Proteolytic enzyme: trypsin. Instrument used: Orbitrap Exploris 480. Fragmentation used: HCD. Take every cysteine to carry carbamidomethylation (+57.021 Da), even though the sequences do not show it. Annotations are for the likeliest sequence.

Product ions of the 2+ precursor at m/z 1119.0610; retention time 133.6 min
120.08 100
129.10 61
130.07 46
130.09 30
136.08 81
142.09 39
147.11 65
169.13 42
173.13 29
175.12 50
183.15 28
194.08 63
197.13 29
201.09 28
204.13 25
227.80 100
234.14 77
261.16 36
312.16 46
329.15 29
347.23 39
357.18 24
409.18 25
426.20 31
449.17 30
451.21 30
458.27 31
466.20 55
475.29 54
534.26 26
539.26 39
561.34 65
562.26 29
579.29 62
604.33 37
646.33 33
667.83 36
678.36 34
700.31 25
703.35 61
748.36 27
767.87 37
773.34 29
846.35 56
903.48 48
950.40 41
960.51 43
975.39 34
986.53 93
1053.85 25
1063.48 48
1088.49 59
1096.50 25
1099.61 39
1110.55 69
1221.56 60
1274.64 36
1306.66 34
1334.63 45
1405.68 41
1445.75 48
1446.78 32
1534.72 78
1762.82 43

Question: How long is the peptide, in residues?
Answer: 20 residues.

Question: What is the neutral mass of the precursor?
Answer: By the relation M = (m/z − 1.00728) × 2, M is 2236.107 Da.

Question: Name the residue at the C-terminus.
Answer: Lysine (K)

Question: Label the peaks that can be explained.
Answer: 120.08 (imm(F)), 129.10 (y1-18), 130.09 (y1-17), 147.11 (y1), 234.14 (y2), 347.23 (y3), 357.18 (VEQ internal), 458.27 (y4-17), 475.29 (y4), 604.33 (y5), 667.83 (b12(2+)), 703.35 (b13(2+)), 767.87 (b14(2+)), 903.48 (y8), 950.40 (b8), 960.51 (y17(2+)), 1063.48 (b9), 1110.55 (p-17(2+)), 1221.56 (b11), 1334.63 (b12), 1405.68 (b13), 1534.72 (b14), 1762.82 (b16)

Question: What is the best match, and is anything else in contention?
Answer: AMDFDRDVLSALAEVEQLSK 99%

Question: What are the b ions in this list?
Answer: b8, b9, b11, b12, b13, b14 and b16.

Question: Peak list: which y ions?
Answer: y1, y2, y3, y4, y5, y8 and y17.

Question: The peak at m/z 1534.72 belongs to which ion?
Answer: The peak at m/z 1534.72 is the ion b14, which here means the first 14 residues (AMDFDRDVLSALAE), charge 1+.